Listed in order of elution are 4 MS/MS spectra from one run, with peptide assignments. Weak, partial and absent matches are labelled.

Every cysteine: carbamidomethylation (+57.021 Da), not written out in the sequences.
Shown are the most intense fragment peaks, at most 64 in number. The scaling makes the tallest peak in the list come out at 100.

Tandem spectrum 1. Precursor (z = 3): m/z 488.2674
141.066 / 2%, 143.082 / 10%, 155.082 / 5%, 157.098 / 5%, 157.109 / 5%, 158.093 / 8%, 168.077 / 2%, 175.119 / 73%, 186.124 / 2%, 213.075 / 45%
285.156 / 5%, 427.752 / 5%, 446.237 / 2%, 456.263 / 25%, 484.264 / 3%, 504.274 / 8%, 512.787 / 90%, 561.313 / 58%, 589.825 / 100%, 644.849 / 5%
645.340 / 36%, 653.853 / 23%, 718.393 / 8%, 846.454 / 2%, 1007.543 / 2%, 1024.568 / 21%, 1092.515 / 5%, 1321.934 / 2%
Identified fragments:
175.119	y1
427.752	y8^2+
456.263	y9^2+
1024.568	y10
512.787	y10^2+
561.313	y11^2+
589.825	y12^2+
653.853	y13^2+
157.098	b2
285.156	b3
644.849	b14^2+
157.109	y1-H2O
158.093	y1-NH3
484.264	y4-NH3
1007.543	y10-NH3
504.274	y10-NH3^2+
645.340	y13-NH3^2+
155.082	int. GP
186.124	int. GK
Peptide call: GVQGPP(ox)GPAGKP(ox)GRR
Posterior probability: 75%
Runners-up: something unlisted - 25%
Precursor neutral mass: 1461.780 Da

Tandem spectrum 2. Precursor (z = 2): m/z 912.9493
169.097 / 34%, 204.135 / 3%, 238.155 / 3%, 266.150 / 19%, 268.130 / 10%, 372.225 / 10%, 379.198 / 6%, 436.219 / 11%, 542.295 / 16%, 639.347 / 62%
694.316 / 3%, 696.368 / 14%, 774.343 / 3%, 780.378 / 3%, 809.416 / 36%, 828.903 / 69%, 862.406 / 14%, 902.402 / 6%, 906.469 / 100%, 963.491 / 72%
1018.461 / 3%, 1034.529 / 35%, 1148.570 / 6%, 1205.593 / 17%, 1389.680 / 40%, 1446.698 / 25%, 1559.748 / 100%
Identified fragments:
204.135	y2
542.295	y6
639.347	y7
696.368	y8
Peptide call: VGPPGSN(deam)GNPGPPGPPGPSGK
Posterior probability: 50%
Runners-up: VGPPGSNGN(deam)PGPPGPPGPSGK - 10%; something unlisted - 40%
Precursor neutral mass: 1823.884 Da

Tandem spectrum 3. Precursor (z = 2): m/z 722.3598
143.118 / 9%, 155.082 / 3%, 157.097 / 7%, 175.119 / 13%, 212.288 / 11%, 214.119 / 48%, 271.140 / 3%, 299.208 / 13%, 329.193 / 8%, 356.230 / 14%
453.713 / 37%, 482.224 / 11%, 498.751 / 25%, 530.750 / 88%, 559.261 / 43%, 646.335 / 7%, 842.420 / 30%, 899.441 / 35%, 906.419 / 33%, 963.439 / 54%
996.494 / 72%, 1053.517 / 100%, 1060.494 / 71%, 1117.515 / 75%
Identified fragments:
175.119	y1
329.193	y3
646.335	y6
906.419	y8
453.713	y8^2+
963.439	y9
482.224	y9^2+
1060.494	y10
530.750	y10^2+
1117.515	y11
559.261	y11^2+
157.097	b2
214.119	b3
842.420	y8-CH4SO
899.441	y9-CH4SO
996.494	y10-CH4SO
498.751	y10-CH4SO^2+
1053.517	y11-CH4SO
155.082	int. GP
Peptide call: GVGLGPGPM(diox)GLM(ox)GPR
Posterior probability: 85%
Runners-up: something unlisted - 15%
Modifications: dioxidation on M9 and oxidation on M12 | From protein: Collagen alpha-2(I) chain (COL1A2, P08123) | Organism: Homo sapiens | Precursor neutral mass: 1442.705 Da | Residues whose order the peaks leave open: G1-V2, P8-M9, G10-M12, G13-P14

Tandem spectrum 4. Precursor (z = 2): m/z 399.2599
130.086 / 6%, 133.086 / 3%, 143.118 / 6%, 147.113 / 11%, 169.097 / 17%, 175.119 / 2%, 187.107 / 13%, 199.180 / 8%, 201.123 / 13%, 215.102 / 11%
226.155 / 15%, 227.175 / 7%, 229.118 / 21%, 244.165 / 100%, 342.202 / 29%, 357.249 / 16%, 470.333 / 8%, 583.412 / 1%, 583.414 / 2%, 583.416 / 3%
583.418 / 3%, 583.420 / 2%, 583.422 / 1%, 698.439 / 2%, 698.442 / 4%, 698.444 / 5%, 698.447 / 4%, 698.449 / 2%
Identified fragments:
147.113	y1
244.165	y2
357.249	y3
470.333	y4
698.444	y6
229.118	b2
130.086	y1-NH3
226.155	y2-H2O
201.123	a2
199.180	int. IL-CO
227.175	int. IL
342.202	int. Q(deam)VI
Peptide call: VQ(deam)VILPK
Posterior probability: 90%
Runners-up: DVLLPLK - 5%
Modifications: deamidation on Q2 | From protein: Glia-derived nexin (SERPINE2, P07093) | Organism: Homo sapiens | Precursor neutral mass: 796.505 Da | Residues whose order the peaks leave open: none

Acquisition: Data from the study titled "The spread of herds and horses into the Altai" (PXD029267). Sample: Homo sapiens. Ancient human dental calculus from Bronze and Iron Age burials was analysed by shotgun proteomics to detect dietary (dairy) proteins and their animal sources over time. Samples span the Early Bronze Age to the Late Iron Age, and some individuals were extracted twice with different protocols. The sample: material: dental calculus (ancient). The protein sample was treated with trypsin for digestion. Run on Q Exactive HF.